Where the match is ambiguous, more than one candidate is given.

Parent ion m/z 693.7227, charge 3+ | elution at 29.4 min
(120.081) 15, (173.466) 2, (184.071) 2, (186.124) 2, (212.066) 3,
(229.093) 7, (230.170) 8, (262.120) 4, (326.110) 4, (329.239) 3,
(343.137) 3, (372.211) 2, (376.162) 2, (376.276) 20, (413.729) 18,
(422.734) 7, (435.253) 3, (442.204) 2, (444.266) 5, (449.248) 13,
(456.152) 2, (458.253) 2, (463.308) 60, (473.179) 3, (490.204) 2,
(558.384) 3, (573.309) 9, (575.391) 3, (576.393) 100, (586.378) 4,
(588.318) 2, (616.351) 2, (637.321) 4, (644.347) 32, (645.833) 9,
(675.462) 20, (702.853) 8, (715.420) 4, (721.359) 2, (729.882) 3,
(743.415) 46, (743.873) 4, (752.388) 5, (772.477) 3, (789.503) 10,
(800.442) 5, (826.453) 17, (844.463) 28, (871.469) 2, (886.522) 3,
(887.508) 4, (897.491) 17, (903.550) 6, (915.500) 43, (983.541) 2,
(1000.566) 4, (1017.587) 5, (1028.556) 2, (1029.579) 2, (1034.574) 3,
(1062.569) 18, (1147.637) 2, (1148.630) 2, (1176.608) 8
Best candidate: [TMT6plex]-VDEAVTAFNNNVLSK[TMT6plex]
Estimated probability: 99%
Calculated monoisotopic mass: 2078.1414 Da
Cleavages seen: 14 of 14
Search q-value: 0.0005
Neutral mass: 2078.146 Da
Stretches of unproven order: none
Peak assignments: 376.276: y1 | 463.308: y2 | 576.393: y3 | 675.462: y4 | 789.503: y5 | 903.550: y6 | 1017.587: y7 | 329.239: b1 | 444.266: b2 | 573.309: b3 | 644.347: b4 | 743.415: b5 | 844.463: b6 | 915.500: b7 | 1062.569: b8 | 1176.608: b9 | 558.384: y3-H2O | 772.477: y5-NH3 | 886.522: y6-NH3 | 1000.566: y7-NH3 | 1147.637: y8-NH3 | 826.453: b6-H2O | 897.491: b7-H2O | 616.351: a4 | 715.420: a5 | 887.508: a7 | 1034.574: a8 | 229.093: internal NN | 262.120: internal FN | 343.137: internal NNN | 376.162: internal FNN | 442.204: internal NNNV | 490.204: internal FNNN | 120.081: Imm-F | 230.170: tag ion

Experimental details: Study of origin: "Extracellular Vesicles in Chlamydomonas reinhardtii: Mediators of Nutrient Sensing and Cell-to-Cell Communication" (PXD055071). Organism of origin: Chlamydomonas reinhardtii. Conditions of this sample: material: extracellular vesicles from culture medium. Proteins were digested with trypsin. Tandem mass spectra were obtained on Orbitrap Fusion by means of HCD fragmentation.